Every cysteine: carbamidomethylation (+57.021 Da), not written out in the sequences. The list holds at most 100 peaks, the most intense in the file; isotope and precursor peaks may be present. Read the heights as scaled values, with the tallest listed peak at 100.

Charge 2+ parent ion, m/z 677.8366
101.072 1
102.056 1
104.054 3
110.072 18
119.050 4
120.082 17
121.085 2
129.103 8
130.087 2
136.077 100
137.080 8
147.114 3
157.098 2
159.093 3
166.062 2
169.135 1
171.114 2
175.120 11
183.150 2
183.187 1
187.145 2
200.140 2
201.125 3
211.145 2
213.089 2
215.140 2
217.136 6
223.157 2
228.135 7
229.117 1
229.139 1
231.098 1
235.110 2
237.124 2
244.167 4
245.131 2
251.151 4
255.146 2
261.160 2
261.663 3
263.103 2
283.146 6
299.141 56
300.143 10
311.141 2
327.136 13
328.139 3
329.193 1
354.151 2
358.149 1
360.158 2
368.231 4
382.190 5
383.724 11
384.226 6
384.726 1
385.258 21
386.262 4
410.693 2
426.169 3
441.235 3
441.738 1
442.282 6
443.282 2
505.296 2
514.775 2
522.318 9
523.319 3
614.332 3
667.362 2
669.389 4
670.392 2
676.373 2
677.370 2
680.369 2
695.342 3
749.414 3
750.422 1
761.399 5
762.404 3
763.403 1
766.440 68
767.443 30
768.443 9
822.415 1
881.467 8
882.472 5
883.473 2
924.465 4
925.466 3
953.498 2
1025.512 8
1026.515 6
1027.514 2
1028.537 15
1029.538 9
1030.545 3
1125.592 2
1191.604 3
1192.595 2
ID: YYFDPFHPLR (prob. 99%)
Monoisotopic mass: 1353.6506 Da; Precursor mass error: +5.9 ppm; Backbone bonds with an ion: 8 of 9; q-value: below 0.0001; Protein match: Large ribosomal subunit protein bL27m (MRP7, A0A1D8PRG0); Organism: Candida albicans; Stretches of unproven order: P8-L9
Matched peaks: 136.08 [imm(Y)], 766.44 [y6], 299.14 [a2], 767.44 [y6 isotope], 385.26 [y3], 110.07 [imm(H)], 120.08 [imm(F)], 1028.54 [y8], 327.14 [b2], 383.72 [y6++], 175.12 [y1], 300.14 [a2 isotope], 522.32 [y4], 768.44 [y6 2nd isotope], 1029.54 [y8 isotope], 137.08 [imm(Y) isotope], 881.47 [y7], 384.23 [y6++ isotope], 283.15 [int YF-CO], 217.14 [int PF-CO], 382.19 [int PFH], 882.47 [y7 isotope], 386.26 [y3 isotope], 669.39 [y5], 368.23 [y3-NH3], 426.17 [int YFD], 523.32 [y4 isotope], 749.41 [y6-NH3], 1191.60 [y9], 328.14 [b2 isotope], 1030.55 [y8 2nd isotope], 441.24 [y7++], 245.13 [int PF], 213.09 [int DP], 311.14 [int YF], 263.10 [int FD], 360.16 [int FDP], 183.15 [int PL-CO], 670.39 [y5 isotope], 505.30 [y4-NH3], 883.47 [y7 2nd isotope], 211.15 [int PL], 121.09 [imm(F) isotope], 235.11 [int FD-CO], 514.78 [y8++], 750.42 [y6-NH3 isotope], 441.74 [y7++ isotope], 384.73 [y6++ 2nd isotope]
Probable second peptide in the scan: GGIVTYFGDIGPR (2+), giving 228.14 [b3], 329.19 [y3], 442.28 [y4], 614.33 [y6], 761.40 [y7], 924.47 [y8], 1025.51 [y9]

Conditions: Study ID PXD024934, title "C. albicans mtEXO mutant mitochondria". Origin (species): Candida albicans. Sample conditions: material: isolated mitochondria; extract: FASP trypsin digest. The proteins had been digested by trypsin. These are HCD spectra acquired on LTQ Orbitrap Elite.